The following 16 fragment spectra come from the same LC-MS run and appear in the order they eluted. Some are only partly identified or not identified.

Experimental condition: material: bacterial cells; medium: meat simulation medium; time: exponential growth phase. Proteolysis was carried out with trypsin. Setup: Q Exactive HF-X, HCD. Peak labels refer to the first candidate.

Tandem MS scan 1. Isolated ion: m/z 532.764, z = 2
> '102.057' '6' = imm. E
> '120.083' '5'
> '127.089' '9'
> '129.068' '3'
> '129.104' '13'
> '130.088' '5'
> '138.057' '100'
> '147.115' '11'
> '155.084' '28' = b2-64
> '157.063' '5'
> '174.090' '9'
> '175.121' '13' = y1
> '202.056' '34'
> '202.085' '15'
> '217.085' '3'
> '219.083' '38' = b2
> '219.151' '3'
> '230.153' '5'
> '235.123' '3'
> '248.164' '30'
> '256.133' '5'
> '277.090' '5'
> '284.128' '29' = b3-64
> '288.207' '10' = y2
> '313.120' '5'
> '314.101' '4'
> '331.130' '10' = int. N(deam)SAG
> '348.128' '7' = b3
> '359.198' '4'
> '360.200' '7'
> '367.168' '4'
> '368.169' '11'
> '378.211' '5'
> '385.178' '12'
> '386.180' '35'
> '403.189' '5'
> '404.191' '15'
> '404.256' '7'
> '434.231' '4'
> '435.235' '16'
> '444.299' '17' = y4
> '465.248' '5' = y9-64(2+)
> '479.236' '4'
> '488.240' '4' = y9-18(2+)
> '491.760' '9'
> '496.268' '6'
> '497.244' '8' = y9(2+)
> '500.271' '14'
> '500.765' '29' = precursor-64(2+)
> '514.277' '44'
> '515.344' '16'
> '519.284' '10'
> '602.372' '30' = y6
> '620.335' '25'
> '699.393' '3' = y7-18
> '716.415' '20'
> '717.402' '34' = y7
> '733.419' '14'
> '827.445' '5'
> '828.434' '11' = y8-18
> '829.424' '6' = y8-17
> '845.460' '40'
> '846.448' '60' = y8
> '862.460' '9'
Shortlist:
1) AM(ox)EN(deam)SAGVLR	98%
Cleavages seen: 7 of 9; Residues the ladder does not order: S5-A6, G7-V8

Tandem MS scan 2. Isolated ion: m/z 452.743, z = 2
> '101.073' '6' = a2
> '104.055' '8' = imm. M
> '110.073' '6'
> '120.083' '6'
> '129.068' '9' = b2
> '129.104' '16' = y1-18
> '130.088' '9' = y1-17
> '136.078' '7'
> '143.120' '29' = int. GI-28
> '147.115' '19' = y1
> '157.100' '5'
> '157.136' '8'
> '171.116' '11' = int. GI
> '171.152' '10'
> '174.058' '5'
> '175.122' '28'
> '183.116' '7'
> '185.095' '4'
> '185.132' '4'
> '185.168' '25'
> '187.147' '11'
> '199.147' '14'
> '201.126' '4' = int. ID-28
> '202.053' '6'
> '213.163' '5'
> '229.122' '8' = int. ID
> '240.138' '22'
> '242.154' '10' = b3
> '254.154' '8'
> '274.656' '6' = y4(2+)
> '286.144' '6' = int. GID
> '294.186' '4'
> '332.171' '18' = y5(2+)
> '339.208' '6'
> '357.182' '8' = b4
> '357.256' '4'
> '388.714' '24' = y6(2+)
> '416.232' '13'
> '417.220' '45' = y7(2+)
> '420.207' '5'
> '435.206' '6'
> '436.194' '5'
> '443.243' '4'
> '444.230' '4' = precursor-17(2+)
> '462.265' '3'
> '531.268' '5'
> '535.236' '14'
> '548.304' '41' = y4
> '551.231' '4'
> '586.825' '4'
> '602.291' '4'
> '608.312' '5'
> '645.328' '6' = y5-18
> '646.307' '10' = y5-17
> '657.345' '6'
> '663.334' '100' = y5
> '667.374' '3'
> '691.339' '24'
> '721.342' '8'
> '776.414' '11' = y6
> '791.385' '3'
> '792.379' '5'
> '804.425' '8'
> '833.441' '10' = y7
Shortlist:
1) AGIDMNRK	98%
Cleavages seen: 5 of 7; Residues the ladder does not order: M5-R7

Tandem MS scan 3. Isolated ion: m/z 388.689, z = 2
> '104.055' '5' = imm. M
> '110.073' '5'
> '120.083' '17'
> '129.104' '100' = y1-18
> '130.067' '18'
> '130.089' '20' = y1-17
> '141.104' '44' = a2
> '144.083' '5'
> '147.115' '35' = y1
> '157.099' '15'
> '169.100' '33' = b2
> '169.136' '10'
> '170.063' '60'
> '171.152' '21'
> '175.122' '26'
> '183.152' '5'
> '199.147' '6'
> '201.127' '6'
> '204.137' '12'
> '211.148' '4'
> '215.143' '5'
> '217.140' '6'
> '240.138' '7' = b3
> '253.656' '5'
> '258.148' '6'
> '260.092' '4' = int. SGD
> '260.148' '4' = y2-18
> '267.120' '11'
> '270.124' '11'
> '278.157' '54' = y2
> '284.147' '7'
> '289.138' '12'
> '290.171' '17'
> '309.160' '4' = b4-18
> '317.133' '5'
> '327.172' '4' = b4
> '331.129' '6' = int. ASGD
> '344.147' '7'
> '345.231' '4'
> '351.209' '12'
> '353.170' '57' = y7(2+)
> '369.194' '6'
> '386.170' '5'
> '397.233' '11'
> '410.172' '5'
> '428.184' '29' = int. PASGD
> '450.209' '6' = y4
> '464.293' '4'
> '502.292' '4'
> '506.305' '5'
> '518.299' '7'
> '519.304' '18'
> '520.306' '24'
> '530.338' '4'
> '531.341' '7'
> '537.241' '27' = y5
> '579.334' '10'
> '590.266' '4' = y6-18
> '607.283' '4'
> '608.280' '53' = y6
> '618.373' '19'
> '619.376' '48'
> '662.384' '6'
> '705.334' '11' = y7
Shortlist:
1) APASGDMK	99%
Cleavages seen: 6 of 7; Residues the ladder does not order: G5-D6

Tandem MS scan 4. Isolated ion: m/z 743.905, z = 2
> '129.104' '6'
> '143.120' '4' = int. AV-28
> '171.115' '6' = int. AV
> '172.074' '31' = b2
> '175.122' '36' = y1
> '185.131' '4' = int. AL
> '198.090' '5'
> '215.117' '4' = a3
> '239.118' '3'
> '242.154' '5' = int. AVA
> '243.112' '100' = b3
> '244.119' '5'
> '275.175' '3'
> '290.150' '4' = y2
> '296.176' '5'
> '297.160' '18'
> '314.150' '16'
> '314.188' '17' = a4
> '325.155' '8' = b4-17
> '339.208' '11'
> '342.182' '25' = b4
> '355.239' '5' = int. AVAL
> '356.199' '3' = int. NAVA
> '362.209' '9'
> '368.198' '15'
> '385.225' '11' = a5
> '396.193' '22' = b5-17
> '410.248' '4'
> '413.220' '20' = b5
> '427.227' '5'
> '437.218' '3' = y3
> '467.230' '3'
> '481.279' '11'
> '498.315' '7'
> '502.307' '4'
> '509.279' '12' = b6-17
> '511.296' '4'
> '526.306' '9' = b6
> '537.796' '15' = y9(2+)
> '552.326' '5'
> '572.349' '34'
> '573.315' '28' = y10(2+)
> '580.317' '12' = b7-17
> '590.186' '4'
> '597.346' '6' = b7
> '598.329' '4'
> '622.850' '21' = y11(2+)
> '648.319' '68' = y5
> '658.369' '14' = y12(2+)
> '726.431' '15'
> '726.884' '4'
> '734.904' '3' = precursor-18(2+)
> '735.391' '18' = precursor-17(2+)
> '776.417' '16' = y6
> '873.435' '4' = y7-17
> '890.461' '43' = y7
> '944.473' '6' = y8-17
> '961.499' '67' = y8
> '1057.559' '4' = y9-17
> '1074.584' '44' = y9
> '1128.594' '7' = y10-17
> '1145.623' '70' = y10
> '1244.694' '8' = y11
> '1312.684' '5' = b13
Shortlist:
1) GNAVALANKPNFDR	99%
Cleavages seen: 11 of 13; Residues the ladder does not order: G1-N2, P10-N11

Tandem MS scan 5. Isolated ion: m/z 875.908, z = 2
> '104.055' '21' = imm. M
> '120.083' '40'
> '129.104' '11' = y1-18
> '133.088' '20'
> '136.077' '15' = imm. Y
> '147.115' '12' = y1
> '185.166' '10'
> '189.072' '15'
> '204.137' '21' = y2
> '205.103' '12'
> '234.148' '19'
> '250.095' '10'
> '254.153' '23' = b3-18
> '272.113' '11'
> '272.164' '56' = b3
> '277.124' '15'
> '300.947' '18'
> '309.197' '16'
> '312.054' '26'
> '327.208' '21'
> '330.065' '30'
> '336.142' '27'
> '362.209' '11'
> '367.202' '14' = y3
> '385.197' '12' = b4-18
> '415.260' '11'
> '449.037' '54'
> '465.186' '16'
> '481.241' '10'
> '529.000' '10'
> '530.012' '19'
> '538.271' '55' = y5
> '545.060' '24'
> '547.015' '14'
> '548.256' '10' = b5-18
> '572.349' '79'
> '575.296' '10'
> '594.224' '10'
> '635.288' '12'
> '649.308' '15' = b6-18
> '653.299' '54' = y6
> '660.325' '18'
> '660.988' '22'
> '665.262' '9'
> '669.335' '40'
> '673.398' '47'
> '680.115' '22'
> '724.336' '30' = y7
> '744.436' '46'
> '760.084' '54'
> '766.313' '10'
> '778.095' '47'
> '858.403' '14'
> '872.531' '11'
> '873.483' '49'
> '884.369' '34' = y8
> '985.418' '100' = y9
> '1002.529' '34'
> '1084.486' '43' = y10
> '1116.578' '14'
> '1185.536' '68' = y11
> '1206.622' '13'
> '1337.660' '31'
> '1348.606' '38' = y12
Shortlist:
1) LGTMYTVTC(cam)AN(deam)GNYGK	99%
Cleavages seen: 12 of 15; Residues the ladder does not order: L1-T3, G12-N13

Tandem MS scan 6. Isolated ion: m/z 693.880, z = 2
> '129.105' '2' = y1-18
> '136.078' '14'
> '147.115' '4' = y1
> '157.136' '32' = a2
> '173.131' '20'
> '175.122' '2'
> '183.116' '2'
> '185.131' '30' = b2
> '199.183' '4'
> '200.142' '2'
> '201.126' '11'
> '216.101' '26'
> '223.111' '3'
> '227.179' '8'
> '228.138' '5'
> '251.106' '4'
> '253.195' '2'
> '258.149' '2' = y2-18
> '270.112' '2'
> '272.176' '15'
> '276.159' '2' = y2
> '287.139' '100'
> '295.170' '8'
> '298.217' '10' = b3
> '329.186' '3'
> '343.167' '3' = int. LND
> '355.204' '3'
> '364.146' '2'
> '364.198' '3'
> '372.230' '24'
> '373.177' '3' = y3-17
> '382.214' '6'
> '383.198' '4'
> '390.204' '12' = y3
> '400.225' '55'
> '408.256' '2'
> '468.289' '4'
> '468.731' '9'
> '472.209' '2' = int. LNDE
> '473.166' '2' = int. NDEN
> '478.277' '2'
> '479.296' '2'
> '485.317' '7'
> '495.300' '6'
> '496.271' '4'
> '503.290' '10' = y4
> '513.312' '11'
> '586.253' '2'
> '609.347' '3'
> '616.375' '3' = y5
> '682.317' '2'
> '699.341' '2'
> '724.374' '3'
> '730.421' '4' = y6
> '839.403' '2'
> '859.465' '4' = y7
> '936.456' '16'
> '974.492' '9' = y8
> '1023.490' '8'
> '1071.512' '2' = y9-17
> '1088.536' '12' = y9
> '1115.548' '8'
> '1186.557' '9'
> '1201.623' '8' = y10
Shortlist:
1) AILNDENIINEK as its M+1 isotope	99%
Cleavages seen: 10 of 11; Residues the ladder does not order: A1-I2

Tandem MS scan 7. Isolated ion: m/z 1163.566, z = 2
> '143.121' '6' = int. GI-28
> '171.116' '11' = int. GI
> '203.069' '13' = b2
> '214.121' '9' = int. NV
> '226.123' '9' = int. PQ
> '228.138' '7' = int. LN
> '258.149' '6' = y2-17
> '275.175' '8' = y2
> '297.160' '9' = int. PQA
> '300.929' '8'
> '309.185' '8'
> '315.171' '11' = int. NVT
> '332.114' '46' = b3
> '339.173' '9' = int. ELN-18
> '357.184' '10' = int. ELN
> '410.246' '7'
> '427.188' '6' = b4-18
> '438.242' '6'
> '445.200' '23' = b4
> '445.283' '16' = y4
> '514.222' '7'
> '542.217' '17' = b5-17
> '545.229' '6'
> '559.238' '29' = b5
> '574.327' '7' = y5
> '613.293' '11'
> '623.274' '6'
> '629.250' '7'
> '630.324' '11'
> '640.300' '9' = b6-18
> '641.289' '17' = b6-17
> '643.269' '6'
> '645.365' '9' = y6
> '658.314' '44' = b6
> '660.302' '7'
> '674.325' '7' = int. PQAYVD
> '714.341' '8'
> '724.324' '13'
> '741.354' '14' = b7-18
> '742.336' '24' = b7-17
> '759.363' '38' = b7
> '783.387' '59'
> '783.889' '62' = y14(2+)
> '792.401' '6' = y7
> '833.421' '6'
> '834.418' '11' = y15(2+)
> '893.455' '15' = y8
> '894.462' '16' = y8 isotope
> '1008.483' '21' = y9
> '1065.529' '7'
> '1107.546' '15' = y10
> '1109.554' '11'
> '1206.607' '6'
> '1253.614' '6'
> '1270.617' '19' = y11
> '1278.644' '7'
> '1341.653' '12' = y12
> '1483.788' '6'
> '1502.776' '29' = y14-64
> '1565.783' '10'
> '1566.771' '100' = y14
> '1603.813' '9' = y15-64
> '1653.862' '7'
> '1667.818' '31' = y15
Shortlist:
1) SDELNVTPQAYVDTM(ox)AEGIQK as its M+1 isotope	99%
Cleavages seen: 16 of 20; Residues the ladder does not order: S1-D2, P8-Q9, G18-I19, Q20-K21

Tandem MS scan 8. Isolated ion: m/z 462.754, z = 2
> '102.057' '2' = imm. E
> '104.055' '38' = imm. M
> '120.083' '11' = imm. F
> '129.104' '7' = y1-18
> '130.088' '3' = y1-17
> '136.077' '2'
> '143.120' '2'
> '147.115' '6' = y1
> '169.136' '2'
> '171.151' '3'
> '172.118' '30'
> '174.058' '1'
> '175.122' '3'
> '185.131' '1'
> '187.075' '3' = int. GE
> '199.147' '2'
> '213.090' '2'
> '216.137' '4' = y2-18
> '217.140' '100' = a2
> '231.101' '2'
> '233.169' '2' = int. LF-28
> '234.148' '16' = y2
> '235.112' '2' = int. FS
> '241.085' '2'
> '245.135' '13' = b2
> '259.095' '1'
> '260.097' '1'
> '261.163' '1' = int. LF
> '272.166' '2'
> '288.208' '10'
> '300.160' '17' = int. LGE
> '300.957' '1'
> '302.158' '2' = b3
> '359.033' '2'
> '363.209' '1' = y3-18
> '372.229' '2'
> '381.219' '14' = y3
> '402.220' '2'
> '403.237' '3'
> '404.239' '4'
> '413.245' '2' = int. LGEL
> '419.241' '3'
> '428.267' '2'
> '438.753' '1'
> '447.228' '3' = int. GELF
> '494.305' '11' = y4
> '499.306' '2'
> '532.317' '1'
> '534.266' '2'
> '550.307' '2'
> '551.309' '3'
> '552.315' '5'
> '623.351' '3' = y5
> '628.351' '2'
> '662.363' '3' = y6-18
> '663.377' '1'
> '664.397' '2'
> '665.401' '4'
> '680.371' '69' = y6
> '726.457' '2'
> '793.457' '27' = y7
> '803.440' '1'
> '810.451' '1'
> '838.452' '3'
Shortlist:
1) MLGELFSK	99%
Cleavages seen: 7 of 7; Residues the ladder does not order: none

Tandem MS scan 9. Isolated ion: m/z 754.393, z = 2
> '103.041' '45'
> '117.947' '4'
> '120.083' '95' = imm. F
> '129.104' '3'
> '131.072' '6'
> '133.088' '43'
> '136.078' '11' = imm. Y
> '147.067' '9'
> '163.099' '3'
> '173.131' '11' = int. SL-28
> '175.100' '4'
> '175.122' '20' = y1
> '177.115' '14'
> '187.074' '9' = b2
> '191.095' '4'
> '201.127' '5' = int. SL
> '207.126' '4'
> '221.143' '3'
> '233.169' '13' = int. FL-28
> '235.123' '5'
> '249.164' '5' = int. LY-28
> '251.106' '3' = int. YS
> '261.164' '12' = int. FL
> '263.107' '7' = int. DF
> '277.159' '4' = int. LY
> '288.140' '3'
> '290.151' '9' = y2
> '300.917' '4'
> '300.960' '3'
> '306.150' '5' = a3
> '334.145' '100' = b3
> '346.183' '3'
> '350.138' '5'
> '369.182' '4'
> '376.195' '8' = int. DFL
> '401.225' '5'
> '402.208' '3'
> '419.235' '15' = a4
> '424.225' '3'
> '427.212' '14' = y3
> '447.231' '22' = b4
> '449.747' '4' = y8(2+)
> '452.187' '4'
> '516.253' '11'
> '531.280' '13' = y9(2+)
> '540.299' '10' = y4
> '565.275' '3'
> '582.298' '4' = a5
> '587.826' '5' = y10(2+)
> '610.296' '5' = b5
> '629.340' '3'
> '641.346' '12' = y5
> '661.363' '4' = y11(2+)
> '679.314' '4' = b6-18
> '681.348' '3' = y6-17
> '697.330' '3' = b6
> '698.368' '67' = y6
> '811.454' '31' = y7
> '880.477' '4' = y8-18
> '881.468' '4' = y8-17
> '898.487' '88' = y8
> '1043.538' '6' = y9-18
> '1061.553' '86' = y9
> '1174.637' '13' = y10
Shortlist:
1) ADFLYSLGTLHDR	99%
Cleavages seen: 11 of 12; Residues the ladder does not order: A1-D2

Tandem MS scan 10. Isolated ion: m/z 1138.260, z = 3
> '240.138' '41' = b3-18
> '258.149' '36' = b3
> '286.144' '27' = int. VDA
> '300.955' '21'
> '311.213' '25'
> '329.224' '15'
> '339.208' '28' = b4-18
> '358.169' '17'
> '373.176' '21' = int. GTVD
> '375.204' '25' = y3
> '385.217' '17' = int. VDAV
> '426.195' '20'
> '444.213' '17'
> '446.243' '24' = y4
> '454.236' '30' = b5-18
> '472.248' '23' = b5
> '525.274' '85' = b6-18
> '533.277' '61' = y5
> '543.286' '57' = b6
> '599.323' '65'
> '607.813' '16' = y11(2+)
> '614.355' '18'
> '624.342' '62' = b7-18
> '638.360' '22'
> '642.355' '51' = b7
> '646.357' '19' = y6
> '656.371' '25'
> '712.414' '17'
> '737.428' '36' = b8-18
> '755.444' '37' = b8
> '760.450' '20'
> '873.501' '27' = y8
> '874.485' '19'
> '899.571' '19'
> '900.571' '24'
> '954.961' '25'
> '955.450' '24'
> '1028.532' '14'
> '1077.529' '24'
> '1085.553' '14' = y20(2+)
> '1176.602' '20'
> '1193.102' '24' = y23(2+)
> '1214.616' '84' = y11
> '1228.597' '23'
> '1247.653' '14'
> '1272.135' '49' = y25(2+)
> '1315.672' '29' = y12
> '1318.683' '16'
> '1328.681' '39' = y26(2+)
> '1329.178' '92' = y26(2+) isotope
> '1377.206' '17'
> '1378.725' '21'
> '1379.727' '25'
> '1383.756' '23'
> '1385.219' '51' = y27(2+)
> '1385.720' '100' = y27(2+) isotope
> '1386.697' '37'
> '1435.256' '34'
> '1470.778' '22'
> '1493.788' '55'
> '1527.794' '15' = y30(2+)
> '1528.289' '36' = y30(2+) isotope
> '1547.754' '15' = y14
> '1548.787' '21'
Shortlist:
1) VGTVDAVIISAGSAHFGPLATMTPEDNLLSANNK as its M+2 isotope	98%
Cleavages seen: 17 of 33; Residues the ladder does not order: V1-T3, S10-A11, G12-A14, H15-A20, T21-M22, P24-D26, N27-L28, N32-K34

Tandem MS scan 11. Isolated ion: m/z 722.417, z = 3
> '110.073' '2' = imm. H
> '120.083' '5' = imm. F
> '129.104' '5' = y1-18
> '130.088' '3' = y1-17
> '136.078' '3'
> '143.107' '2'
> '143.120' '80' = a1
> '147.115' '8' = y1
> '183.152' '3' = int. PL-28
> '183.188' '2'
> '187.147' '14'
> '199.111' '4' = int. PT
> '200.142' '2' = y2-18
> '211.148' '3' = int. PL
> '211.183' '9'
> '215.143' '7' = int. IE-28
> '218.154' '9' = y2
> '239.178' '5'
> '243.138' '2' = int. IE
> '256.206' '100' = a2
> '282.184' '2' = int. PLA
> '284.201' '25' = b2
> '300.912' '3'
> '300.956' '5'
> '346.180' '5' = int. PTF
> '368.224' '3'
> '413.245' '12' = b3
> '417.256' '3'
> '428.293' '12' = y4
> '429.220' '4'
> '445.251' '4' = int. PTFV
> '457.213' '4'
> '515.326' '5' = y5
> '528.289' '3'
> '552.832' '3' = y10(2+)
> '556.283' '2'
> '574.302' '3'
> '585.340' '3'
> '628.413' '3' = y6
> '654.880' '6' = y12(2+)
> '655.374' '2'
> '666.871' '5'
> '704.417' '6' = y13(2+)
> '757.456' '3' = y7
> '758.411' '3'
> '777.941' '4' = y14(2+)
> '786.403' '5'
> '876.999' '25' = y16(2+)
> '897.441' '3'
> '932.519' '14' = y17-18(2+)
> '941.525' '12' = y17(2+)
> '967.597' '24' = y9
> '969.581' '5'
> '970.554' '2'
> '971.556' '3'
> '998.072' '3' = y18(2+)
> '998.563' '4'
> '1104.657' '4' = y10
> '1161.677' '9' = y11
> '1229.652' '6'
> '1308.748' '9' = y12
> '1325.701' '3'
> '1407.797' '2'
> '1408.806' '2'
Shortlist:
1) (cam)-LIEPTFVFGHPLEISPLAK	70%

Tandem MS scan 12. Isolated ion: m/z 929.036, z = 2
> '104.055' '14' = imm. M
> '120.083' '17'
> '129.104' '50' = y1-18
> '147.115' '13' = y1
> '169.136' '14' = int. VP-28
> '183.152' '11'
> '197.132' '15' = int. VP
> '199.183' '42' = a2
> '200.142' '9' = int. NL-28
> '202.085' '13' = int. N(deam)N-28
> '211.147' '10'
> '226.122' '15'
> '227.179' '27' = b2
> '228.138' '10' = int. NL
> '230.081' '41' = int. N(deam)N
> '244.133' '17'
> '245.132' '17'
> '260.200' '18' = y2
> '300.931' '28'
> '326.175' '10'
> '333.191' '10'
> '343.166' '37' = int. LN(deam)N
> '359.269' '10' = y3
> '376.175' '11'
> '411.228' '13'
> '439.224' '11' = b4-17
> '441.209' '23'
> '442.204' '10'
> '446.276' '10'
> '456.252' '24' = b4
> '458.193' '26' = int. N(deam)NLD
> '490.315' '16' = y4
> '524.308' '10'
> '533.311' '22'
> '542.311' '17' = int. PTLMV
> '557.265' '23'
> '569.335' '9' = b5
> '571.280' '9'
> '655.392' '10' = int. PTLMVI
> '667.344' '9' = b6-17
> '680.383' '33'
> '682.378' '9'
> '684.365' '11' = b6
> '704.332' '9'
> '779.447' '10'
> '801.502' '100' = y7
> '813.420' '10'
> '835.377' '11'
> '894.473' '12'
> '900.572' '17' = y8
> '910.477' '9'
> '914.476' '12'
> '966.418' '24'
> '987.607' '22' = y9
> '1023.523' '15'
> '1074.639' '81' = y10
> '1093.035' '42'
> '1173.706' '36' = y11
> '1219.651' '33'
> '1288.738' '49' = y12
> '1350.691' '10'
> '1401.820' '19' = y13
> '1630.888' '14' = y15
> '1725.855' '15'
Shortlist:
1) LLN(deam)NLDVSSVPTLMVIK	55%
2) LLNN(deam)LDVSSVPTLMVIK	40%
These differ only in where the modification sits.

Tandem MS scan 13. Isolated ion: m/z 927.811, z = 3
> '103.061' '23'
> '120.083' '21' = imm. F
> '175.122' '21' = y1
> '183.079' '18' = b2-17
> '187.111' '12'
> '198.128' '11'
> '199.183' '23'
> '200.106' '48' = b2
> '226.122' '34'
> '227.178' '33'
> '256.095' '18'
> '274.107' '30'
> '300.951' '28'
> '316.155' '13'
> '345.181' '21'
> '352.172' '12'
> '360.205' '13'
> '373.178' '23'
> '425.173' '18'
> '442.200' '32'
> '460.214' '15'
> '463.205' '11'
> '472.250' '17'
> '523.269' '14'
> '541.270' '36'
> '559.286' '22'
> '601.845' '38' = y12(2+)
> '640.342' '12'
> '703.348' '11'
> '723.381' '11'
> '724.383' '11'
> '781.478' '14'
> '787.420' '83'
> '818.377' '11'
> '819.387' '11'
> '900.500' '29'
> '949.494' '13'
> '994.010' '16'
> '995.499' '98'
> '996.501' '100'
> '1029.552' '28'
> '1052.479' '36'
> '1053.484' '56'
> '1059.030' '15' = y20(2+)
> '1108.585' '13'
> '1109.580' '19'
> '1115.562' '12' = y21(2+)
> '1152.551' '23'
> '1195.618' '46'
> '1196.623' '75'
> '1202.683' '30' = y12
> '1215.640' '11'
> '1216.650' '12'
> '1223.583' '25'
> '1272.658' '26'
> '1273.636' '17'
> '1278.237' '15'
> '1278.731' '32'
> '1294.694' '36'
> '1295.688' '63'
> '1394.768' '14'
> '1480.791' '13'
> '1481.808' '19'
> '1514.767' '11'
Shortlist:
1) AQFGFLMDAFEYGTPPHGGIALGLDR as its M+1 isotope	60%

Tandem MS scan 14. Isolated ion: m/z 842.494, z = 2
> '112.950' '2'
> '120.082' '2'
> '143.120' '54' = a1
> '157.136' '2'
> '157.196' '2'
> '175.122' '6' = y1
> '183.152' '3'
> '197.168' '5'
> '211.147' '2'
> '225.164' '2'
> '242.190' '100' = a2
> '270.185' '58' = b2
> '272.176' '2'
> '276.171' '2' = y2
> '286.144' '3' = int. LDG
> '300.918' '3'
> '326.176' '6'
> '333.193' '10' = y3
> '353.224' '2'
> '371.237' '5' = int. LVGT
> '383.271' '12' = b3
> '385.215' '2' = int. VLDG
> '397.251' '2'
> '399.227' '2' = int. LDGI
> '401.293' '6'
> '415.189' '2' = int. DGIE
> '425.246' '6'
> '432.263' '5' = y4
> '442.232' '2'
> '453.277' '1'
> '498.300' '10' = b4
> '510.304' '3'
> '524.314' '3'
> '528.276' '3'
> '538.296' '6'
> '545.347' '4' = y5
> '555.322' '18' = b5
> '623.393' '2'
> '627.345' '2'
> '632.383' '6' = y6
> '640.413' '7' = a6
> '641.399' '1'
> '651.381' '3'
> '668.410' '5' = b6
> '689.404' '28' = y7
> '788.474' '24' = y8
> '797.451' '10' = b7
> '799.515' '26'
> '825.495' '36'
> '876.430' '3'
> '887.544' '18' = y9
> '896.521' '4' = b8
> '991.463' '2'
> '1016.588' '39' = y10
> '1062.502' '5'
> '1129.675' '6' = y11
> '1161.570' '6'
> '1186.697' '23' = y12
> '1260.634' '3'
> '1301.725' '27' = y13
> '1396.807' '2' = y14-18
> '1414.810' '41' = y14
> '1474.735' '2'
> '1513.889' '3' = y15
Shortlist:
1) (cam)-LVLDGIEVVGSLVGTR	65%

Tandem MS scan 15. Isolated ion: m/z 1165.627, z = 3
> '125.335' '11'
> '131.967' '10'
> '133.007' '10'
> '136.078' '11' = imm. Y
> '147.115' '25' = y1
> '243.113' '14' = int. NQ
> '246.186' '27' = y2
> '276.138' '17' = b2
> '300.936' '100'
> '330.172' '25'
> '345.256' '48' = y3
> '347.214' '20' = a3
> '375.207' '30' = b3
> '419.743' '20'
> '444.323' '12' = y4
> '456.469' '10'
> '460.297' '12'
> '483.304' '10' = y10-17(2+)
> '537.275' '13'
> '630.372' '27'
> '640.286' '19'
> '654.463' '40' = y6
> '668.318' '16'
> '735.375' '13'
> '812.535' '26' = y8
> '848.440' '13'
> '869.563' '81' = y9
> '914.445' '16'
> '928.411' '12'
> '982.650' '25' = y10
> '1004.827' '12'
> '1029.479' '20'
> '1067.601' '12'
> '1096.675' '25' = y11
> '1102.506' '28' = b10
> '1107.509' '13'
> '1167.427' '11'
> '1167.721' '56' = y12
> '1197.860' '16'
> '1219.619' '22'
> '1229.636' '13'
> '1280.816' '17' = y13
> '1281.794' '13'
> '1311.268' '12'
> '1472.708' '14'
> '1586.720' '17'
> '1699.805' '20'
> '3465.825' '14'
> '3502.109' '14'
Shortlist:
1) QFVSAAGYDYPVAC(cam)ETIVNQIANLGGTPLVVVK as its M+1 isotope	85%
Cleavages seen: 14 of 32; Residues the ladder does not order: Q1-F2, S4-Y10, P11-Q20, G26-T27, P28-L29

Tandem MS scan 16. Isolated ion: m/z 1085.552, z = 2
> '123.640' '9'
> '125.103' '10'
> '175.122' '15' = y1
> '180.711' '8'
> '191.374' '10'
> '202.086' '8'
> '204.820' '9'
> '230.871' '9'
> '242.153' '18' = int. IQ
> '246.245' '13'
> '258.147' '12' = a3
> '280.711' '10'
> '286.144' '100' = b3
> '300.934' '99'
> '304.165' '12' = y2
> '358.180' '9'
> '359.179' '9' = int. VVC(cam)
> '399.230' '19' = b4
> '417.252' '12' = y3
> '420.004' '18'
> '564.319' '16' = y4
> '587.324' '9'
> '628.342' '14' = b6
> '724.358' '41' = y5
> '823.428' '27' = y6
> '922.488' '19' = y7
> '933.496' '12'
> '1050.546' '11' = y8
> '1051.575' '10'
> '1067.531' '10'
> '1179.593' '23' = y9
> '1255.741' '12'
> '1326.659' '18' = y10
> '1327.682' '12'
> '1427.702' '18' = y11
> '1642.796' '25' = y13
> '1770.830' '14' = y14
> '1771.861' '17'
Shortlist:
1) DGIIQTNTFEQVVC(cam)FIER as its M+1 isotope	95%
Cleavages seen: 15 of 17; Residues the ladder does not order: D1-I3